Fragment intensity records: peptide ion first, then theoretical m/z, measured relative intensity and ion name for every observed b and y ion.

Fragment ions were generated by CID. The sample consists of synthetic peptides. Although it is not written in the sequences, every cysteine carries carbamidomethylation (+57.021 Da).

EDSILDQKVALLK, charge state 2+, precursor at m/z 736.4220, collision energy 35
(245.077 19) [b2]
(260.197 109) [y2]
(332.109 79) [b3]
(373.281 117) [y3]
(400.274 50) [y7^2]
(444.318 206) [y4]
(445.193 115) [b4]
(457.787 41) [y8^2]
(514.329 158) [y9^2]
(514.767 158) [b9^2]
(543.386 143) [y5]
(550.285 14) [b10^2]
(558.277 71) [b5]
(570.871 119) [y10^2]
(606.827 21) [b11^2]
(614.387 999) [y11^2]
(663.369 41) [b12^2]
(671.481 298) [y6]
(671.901 298) [y12^2]
(673.304 135) [b6]
(799.540 452) [y7]
(801.362 58) [b7]
(914.567 699) [y8]
(929.457 41) [b8]
(1027.651 724) [y9]
(1028.526 433) [b9]
(1099.563 115) [b10]
(1140.735 24) [y10]
(1212.647 198) [b11]
(1227.767 21) [y11]
(1325.731 177) [b12]
(1342.794 2) [y12]

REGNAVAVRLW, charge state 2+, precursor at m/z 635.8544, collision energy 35
(205.097 44) [y1]
(264.630 1) [b5^2]
(286.151 33) [b2]
(314.164 8) [b6^2]
(318.181 59) [y2]
(322.698 1) [y5^2]
(343.172 8) [b3]
(349.683 11) [b7^2]
(372.232 4) [y6^2]
(399.217 10) [b8^2]
(457.215 107) [b4]
(464.772 4) [y8^2]
(474.282 32) [y3]
(477.267 765) [b9^2]
(493.283 3) [y9^2]
(528.253 54) [b5]
(533.809 171) [b10^2]
(557.804 12) [y10^2]
(573.351 30) [y4]
(627.321 999) [b6]
(644.388 57) [y5]
(698.358 173) [b7]
(743.456 62) [y6]
(797.426 167) [b8]
(814.493 91) [y7]
(928.536 20) [y8]
(953.528 12) [b9]
(985.558 129) [y9]
(1066.612 16) [b10]
(1114.600 100) [y10]

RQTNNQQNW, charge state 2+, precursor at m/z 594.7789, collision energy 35
(205.097 165) [y1]
(250.632 2) [b4^2]
(285.167 192) [b2]
(307.654 6) [b5^2]
(319.140 418) [y2]
(371.683 35) [b6^2]
(386.215 94) [b3]
(435.712 79) [b7^2]
(447.199 178) [y3]
(492.734 999) [b8^2]
(500.258 202) [b4]
(575.257 100) [y4]
(614.300 183) [b5]
(689.300 107) [y5]
(742.359 442) [b6]
(803.343 64) [y6]
(870.418 836) [b7]
(904.391 102) [y7]
(984.461 449) [b8]
(1032.449 1) [y8]

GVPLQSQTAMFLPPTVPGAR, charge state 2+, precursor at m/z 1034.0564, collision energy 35
(367.234 9) [b4]
(400.230 107) [y4]
(495.293 11) [b5]
(499.299 27) [y5]
(582.325 5) [b6]
(593.326 6) [y11^2]
(600.346 23) [y6]
(679.368 9) [y13^2]
(697.399 26) [y7]
(710.383 10) [b7]
(743.398 21) [y14^2]
(794.452 999) [y8]
(811.431 21) [b8]
(882.468 39) [b9]
(907.485 137) [y17^2]
(907.536 137) [y9]
(956.011 151) [y18^2]
(1005.546 193) [y19^2]
(1013.508 58) [b10]
(1054.604 78) [y10]
(1160.577 96) [b11]
(1185.645 54) [y11]
(1256.682 87) [y12]
(1273.661 543) [b12]
(1357.730 32) [y13]
(1370.714 35) [b13]
(1467.766 3) [b14]
(1485.788 10) [y14]
(1568.814 18) [b15]
(1572.820 32) [y15]
(1667.883 109) [b16]
(1700.879 4) [y16]
(1764.935 3) [b17]
(1813.963 3) [y17]
(1892.994 13) [b19]
(1911.016 1) [y18]

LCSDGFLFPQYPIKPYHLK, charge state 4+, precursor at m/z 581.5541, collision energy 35
(187.445 4) [y4^3]
(199.132 2) [y3^2]
(260.197 1) [y2]
(262.494 5) [y6^3]
(274.122 4) [b2]
(300.188 1) [y7^3]
(329.190 1) [y5^2]
(332.539 2) [y8^3]
(361.154 2) [b3]
(393.237 2) [y6^2]
(397.256 135) [y3]
(461.931 382) [y11^3]
(476.181 5) [b4]
(498.305 7) [y8^2]
(510.954 349) [y12^3]
(533.202 31) [b5]
(560.319 7) [y4]
(597.671 4) [y14^3]
(616.678 2) [y15^3]
(643.866 22) [y10^2]
(655.021 4) [y16^3]
(657.372 6) [y5]
(680.271 196) [b6]
(684.031 25) [y17^3]
(688.673 3) [b17^3]
(692.393 999) [y11^2]
(726.368 12) [b18^3]
(737.375 4) [y18^3]
(765.927 568) [y12^2]
(785.467 7) [y6]
(793.355 431) [b7]
(822.469 88) [y13^2]
(882.445 1) [b15^2]
(898.551 1) [y7]
(924.514 1) [y15^2]
(940.423 39) [b8]
(995.604 2) [y8]
(1032.506 1) [b17^2]
(1105.559 1) [y18^2]
(1165.535 1) [b10]